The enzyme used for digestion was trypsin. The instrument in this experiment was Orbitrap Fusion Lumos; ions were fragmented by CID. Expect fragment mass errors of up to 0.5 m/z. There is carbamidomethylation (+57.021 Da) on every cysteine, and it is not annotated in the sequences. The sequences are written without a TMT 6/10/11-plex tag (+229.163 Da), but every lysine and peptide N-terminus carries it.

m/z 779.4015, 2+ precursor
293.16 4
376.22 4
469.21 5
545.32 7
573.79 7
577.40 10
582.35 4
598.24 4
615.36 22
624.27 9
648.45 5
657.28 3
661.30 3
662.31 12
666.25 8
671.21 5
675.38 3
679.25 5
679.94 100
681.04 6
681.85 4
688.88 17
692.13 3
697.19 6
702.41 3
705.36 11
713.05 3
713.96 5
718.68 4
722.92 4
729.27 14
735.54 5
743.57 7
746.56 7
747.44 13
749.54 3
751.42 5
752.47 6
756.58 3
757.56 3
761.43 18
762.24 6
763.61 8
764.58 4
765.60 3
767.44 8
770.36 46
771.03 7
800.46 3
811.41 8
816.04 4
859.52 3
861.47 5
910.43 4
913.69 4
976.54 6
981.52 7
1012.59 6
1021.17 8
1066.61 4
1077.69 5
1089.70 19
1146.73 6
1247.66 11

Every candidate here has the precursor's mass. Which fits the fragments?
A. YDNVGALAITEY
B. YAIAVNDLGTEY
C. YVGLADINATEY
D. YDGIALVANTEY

It's B: YAIAVNDLGTEY. The matched b and y ions number 2 for A, 14 for B, 4 for C and 3 for D.

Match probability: 0.99
Identified fragments:
469.21 → y4
582.35 → y5
811.41 → y7
910.43 → y8
981.52 → y9
577.40 → b3
648.45 → b4
747.44 → b5
861.47 → b6
976.54 → b7
1089.70 → b8
1146.73 → b9
1247.66 → b10
293.16 → y2-18
679.25 → y6-18
770.36 → parent-18^2